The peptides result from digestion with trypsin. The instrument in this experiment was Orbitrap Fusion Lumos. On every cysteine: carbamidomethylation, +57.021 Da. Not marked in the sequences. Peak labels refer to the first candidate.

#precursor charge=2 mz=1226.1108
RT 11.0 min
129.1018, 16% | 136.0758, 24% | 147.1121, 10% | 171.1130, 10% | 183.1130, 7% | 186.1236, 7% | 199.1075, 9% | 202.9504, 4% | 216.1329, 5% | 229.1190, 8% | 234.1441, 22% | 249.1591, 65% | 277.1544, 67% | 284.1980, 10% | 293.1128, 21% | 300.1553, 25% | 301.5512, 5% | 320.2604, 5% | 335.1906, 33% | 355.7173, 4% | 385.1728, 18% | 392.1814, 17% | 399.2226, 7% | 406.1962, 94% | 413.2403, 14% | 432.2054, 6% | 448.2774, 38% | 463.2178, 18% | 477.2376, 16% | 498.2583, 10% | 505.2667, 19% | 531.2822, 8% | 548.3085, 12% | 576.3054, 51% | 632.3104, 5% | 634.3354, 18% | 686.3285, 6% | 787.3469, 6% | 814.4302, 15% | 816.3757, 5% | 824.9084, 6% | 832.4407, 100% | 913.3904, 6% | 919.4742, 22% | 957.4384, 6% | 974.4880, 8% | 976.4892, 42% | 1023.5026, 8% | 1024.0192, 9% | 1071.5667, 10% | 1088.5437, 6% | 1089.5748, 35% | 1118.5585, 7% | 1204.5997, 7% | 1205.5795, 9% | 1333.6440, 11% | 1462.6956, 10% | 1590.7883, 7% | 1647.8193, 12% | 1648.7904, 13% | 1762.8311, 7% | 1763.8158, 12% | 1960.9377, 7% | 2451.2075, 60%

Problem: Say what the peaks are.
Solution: 832.4407 [y8]; 406.1962 [b3]; 277.1544 [b2]; 249.1591 [a2]; 2451.2075 [parent]; 576.3054 [b5]; 976.4892 [y10]; 448.2774 [y4]; 1089.5748 [y11]; 335.1906 [y3]; 300.1553 [internal EVA]; 136.0758 [Y immonium]; 234.1441 [y2]; 919.4742 [y9]; 293.1128 [internal YE]; 505.2667 [b4]; 634.3354 [y6]; 385.1728 [internal PTGE]; 463.2178 [internal YEVA]; 392.1814 [internal YEV]; 129.1018 [y1-H2O]; 814.4302 [y8-H2O]; 413.2403 [internal EVAI]; 548.3085 [a5]; 1647.8193 [y16]; 1333.6440 [y13]; 1462.6956 [y14]; 498.2583 [internal PTGEL]; 284.1980 [internal VAI]; 147.1121 [y1]; 1071.5667 [y11-H2O]; 171.1130 [internal VA]; 199.1075 [internal PT]; 229.1190 [internal EV]; 1023.5026 [y20++]; 1762.8311 [y17]; 1118.5585 [b10]; 1204.5997 [y12]; 186.1236 [internal GK]; 1590.7883 [y15]; 399.2226 [internal VAID]; 216.1329 [y2-H2O]

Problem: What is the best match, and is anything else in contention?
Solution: LYEVAIDGKEEDLGSPTGELTSK
P(correct): 99%
Next best: nothing close

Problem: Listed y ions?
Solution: y1, y2, y3, y4, y6, y8, y9, y10, y11, y12, y13, y14, y15, y16, y17 and y20.

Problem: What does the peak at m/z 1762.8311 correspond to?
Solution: It is y17 at m/z 1762.8311: the last 17 residues (DGKEEDLGSPTGELTSK), charge 1+.

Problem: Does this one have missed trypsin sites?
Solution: The count is 1, after K9.

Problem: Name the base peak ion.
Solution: The ion observed at m/z 832.4407 is y8. It represents the last 8 residues (PTGELTSK), charge 1+.